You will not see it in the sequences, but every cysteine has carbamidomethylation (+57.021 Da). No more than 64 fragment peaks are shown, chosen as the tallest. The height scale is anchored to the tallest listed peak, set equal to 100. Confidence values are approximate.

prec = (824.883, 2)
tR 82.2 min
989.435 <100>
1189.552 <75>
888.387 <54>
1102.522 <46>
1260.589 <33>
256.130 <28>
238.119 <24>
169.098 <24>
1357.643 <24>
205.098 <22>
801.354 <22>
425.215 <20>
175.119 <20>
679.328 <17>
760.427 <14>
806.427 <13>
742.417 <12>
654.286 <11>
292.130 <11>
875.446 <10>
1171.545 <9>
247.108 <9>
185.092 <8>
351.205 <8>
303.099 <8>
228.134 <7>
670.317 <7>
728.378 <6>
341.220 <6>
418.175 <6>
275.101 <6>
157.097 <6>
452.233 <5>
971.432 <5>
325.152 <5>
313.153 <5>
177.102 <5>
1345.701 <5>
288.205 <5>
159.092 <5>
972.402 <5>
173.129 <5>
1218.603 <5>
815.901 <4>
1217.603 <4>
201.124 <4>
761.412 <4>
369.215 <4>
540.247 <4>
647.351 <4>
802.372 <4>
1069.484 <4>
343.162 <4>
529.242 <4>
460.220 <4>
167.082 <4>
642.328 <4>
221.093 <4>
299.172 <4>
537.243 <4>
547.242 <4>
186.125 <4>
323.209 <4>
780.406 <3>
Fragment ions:
y8 989.435
y10 1189.552
y7 888.387
y9 1102.522
y11 1260.589
internal SPA 256.130
internal SPA-H2O 238.119
internal PA 169.098
y12 1357.643
b2 205.098
y6 801.354
y3 425.215
y1 175.119
y12++ 679.328
y5 654.286
b3 292.130
y10-H2O 1171.545
internal SP 185.092
y12-H2O++ 670.317
internal SP-CO 157.097
y8-H2O 971.432
internal GSPA 313.153
a2 177.102
y8-NH3 972.402
internal SL-CO 173.129
internal SL 201.124
internal PASL 369.215
y4 540.247
internal SPAS 343.162
b6-H2O 529.242
b5 460.220
internal SP-H2O 167.082
b7-H2O 642.328
Interpretation: FGSPASLTSFNDSYR
Reliability: 99%
Chemical formula: C73H105N19O25 | Cleavages seen: 12 of 14 | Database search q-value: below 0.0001 | Protein match: C2H2-type domain-containing protein (101738779, A0A8R1WHU4) | Residues: 426-440 | Organism: Bombyx mori | Neutral mass: 1647.751 Da

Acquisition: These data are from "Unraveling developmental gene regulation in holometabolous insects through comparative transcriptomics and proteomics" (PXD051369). The biological material was derived from Bombyx mori. The sample: material: whole animal; time: pupa, day 3 post-pupation; stage: pupa. Digestion of the proteins employed trypsin. Tandem mass spectra were obtained on Orbitrap Exploris 480 by means of HCD fragmentation.